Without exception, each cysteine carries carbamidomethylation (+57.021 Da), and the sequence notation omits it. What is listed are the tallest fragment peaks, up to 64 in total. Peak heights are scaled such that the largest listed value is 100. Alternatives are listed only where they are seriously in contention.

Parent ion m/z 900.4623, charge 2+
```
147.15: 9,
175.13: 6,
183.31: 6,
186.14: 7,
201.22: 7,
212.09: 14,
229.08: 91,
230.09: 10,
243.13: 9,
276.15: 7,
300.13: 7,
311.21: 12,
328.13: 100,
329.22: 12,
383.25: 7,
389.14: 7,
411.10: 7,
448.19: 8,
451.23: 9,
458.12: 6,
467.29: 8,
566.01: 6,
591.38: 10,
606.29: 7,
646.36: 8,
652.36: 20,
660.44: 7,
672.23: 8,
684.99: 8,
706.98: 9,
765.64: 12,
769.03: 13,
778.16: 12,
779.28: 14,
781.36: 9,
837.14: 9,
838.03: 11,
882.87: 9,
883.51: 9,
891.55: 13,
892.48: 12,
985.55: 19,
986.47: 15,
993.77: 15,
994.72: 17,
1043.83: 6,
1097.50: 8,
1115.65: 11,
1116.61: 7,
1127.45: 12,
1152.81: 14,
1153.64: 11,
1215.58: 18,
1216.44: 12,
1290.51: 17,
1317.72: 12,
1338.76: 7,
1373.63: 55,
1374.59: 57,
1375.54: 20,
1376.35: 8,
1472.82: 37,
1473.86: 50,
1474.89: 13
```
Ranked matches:
1) NNVVGTTEGYLAYSAIK | 99%
Theoretical neutral mass: 1798.9101 Da
Mass error: -0.0 ppm
Protein's organism: Danio rerio
What each peak is:
  147.15 y1
  201.22 a2
  212.09 b2-NH3
  229.08 b2
  243.13 y2-NH3
  300.13 a3
  311.21 b3-NH3
  328.13 b3
  467.29 b5-NH3
  652.36 y6
  765.64 y7
  891.55 precursor-H2O++
  985.55 y9
  986.47 y9 iso1
  1097.50 y10-NH3
  1215.58 y11
  1216.44 y11 iso1
  1373.63 y13
  1374.59 y13 iso1
  1472.82 y14

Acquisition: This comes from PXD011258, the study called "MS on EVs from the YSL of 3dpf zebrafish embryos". The sample originates from Danio rerio. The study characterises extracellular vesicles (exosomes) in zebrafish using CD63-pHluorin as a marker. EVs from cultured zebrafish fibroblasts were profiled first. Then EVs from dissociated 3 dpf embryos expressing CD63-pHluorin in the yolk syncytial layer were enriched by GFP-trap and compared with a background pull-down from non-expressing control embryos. The sample: material: extracellular vesicles. The enzyme used for digestion was trypsin. Data were collected with HCD fragmentation on LTQ Orbitrap. Fragment masses are of low resolution, good to about 0.5 m/z.